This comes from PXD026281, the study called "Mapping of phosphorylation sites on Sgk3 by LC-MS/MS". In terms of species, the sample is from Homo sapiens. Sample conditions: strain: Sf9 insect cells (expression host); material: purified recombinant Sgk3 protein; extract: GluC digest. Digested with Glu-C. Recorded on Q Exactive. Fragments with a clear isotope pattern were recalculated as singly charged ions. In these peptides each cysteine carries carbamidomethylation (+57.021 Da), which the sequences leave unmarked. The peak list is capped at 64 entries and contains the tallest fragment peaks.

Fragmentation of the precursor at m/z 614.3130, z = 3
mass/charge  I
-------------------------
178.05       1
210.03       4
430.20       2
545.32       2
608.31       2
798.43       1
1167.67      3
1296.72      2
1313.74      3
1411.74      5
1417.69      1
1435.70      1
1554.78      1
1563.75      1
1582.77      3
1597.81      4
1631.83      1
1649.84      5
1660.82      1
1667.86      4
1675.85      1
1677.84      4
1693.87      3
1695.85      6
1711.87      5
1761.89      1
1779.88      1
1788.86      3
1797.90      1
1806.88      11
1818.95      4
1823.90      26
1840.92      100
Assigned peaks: -
ID: unassigned